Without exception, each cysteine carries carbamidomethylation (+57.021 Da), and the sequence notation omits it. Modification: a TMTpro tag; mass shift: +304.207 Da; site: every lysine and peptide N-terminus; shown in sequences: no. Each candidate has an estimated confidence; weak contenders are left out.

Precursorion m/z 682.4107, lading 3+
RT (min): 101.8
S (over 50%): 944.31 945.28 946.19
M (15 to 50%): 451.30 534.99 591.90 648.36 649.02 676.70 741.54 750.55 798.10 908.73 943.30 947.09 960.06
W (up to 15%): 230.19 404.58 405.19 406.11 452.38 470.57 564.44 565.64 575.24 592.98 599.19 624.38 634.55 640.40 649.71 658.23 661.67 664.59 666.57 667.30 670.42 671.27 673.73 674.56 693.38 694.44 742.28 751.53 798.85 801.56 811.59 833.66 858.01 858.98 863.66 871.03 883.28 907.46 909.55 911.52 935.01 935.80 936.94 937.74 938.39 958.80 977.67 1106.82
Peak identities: [(451.30, "y1"), (564.44, "y2"), (693.38, "y3"), (750.55, "y4"), (863.66, "y5"), (977.67, "y6"), (1106.82, "y7"), (470.57, "b3^2+"), (534.99, "b4^2+"), (591.90, "b5^2+"), (648.36, "b6^2+"), (741.54, "b8^2+"), (798.10, "b9^2+"), (452.38, "y1 13C"), (565.64, "y2 13C"), (751.53, "y4 13C")]
Rank 1: KAMENIGELK
P(correct): 0.99
Modifications: only the fixed ones | Error: -3.4 ppm | Bonds covered: 7 of 9 | Neutral mass: 2044.210 Da

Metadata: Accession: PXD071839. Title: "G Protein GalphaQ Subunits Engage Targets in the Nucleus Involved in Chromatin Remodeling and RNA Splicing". Species of origin: Homo sapiens. Sample conditions: strain: HEK293A; material: cells; extract: streptavidin pulldown of biotinylated proteins; multiplexed conditions: Galphaq(Q209L)-TurboID, Galphaq(wild type)-TurboID, TurboID-CaaX control. Digested with trypsin. Data were collected with CID fragmentation on Orbitrap Fusion. Fragment m/z values are accurate only to about 0.5.